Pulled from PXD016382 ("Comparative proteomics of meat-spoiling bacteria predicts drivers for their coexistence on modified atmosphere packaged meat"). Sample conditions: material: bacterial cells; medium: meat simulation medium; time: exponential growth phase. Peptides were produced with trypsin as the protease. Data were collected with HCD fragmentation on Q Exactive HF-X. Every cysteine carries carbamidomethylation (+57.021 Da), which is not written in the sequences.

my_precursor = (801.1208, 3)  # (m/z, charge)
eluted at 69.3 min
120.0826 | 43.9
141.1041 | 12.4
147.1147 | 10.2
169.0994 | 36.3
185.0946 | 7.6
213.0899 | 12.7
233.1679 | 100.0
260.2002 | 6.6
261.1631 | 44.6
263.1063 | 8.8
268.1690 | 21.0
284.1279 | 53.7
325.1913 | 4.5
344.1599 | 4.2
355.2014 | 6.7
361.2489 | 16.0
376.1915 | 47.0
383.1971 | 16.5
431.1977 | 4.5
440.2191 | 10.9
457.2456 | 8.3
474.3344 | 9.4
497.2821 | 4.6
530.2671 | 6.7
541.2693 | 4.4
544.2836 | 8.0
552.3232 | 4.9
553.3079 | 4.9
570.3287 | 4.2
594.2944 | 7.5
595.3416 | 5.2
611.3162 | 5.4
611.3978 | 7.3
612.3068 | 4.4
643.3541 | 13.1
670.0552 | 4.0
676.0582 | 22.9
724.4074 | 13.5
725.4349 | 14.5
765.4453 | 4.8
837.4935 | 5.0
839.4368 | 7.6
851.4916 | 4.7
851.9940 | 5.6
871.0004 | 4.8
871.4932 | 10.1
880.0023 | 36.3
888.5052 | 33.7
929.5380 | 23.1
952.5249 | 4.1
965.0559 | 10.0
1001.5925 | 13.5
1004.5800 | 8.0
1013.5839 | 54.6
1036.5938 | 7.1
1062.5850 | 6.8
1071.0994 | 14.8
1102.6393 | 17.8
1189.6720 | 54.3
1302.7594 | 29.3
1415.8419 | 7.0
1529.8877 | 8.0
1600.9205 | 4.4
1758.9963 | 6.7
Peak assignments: [(147.11, "y1"), (260.20, "y2"), (361.25, "y3"), (474.33, "y4"), (611.40, "y5"), (725.43, "y6"), (888.51, "y7"), (1001.59, "y8"), (1102.64, "y9"), (1189.67, "y10"), (595.34, "y10++"), (1302.76, "y11"), (1415.84, "y12"), (1529.89, "y13"), (765.45, "y13++"), (1600.92, "y14"), (851.49, "y15++"), (1759.00, "y16"), (880.00, "y16++"), (929.54, "y17++"), (965.06, "y18++"), (1013.58, "y19++"), (676.06, "y19+++"), (1071.10, "y20++"), (261.16, "b2"), (376.19, "b3"), (544.28, "b5"), (643.35, "b6"), (871.00, "y16-H2O++"), (871.49, "y16-NH3++"), (1004.58, "y19-H2O++"), (1062.59, "y20-NH3++"), (233.17, "a2"), (141.10, "internal PA-CO"), (169.10, "internal PA"), (185.09, "internal DP-CO"), (213.09, "internal DP"), (263.11, "internal FD"), (268.17, "internal PAV"), (284.13, "internal DPA"), (325.19, "internal PAVG"), (344.16, "internal GTAN"), (383.20, "internal DPAV"), (431.20, "internal FDPA"), (497.28, "internal PAVGTA"), (120.08, "Imm-F"), (851.99, "y15++ isotope")]
ID: IFDPAVGTANLLSTIYNHLTLK [99%]
PTMs: none; Elemental formula: C111H177N27O32; Error: +14.7 ppm; Explained intensity: 89%; Bond coverage: 20 of 21; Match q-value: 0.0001; Protein: Class I SAM-dependent methyltransferase (RAK27_16390, A0AAW9JX71); Organism: Carnobacterium maltaromaticum